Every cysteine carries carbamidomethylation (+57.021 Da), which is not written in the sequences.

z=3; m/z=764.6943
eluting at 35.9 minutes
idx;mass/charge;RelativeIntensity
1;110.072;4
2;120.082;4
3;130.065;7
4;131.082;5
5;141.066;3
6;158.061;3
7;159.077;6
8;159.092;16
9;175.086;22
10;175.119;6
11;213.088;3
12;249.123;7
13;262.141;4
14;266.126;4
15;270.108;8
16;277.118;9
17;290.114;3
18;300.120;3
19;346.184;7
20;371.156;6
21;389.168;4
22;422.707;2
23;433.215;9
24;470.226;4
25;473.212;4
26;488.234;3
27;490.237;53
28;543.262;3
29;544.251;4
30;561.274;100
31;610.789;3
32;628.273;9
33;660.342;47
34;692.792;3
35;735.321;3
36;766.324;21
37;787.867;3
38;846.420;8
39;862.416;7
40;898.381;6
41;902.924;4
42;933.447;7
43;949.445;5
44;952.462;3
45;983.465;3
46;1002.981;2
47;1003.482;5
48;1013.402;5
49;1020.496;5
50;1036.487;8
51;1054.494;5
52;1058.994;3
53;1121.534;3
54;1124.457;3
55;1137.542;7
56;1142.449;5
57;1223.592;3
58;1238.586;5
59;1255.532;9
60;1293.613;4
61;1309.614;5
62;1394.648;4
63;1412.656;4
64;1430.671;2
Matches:
1. ASETVMVHQATTSSW[+15.9949]VAGSGNR (0.98)
Modifications: oxidation on W15 | Elemental formula: C94H150N30O35S | Monoisotopic mass: 2291.0601 Da | Error: +0.4 ppm | Intensity explained: 69% | Protein: Sushi domain-containing protein 6 (SUSD6, Q92537) | Protein positions: 246-267 | Species: Homo sapiens | Observed mass: 2291.061 Da | Order not shown by the fragments: A1-S2, M6-V7, H8-Q9, G20-N21
Labelled peaks: 110.072 = immonium H; 131.082 = a2; 141.066 = b2-18; 159.077 = b2; 159.092 = immonium W; 175.119 = y1; 266.126 = int(HQ); 270.108 = b3-18; 290.114 = int(SW[+15.9949]); 346.184 = y3; 371.156 = b4-18; 389.168 = b4; 422.707 = y8-18^2+; 433.215 = y4; 470.226 = b5-18; 473.212 = y5-17; 488.234 = b5; 490.237 = y5; 543.262 = y6-18; 544.251 = y6-17; 561.274 = y6; 610.789 = y12-18^2+; 660.342 = y7; 787.867 = y15^2+; 862.416 = y8; 902.924 = y17^2+; 949.445 = y9; 952.462 = y18^2+; 983.465 = b9; 1002.981 = y19^2+; 1036.487 = y10; 1054.494 = b10; 1058.994 = y20-17^2+; 1137.542 = y11; 1238.586 = y12; 1309.614 = y13; 1412.656 = b14-18; 1430.671 = b14

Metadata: Sample from Homo sapiens. Proteins were digested with trypsin. The peptide ions were fragmented by HCD.